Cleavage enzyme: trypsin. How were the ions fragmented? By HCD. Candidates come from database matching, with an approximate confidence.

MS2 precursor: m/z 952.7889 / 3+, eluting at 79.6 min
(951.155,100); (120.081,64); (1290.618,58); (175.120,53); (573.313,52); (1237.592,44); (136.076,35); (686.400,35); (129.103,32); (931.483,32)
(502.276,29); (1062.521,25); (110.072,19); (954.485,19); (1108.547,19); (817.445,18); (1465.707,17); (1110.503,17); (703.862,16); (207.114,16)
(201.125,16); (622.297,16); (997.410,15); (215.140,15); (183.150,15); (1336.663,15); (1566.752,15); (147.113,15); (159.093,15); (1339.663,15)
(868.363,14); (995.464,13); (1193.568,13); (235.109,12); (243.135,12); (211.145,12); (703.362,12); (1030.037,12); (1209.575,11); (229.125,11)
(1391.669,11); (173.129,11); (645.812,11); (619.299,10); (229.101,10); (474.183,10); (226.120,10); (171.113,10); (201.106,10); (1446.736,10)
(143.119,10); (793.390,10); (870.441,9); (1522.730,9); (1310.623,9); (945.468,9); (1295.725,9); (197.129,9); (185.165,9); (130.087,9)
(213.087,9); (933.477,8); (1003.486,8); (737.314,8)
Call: SFLDNRDFLEVETPMMNMIAGGAAAR, firm, 99%
Modifications: none; Precursor mass error: +1.5 ppm; Matched intensity: 52%; Cleavages seen: 15 of 25; Measured neutral mass: 2855.345 Da
Labelled peaks:
* 120.08 = Imm-F
* 175.12 = y1
* 201.11 = int PM-CO
* 207.11 = a2
* 215.14 = int LE-CO
* 229.10 = int PM
* 235.11 = b2
* 243.14 = int LE
* 474.18 = int PMMN
* 502.28 = y6
* 573.31 = y7
* 619.30 = b10²⁺
* 645.81 = y13²⁺
* 686.40 = y8
* 817.45 = y9
* 931.48 = y10
* 995.46 = b8
* 1062.52 = y11
* 1108.55 = b9
* 1193.57 = y12
* 1237.59 = b10
* 1290.62 = y13
* 1336.66 = b11
* 1391.67 = y14
* 1465.71 = b12
* 1566.75 = b13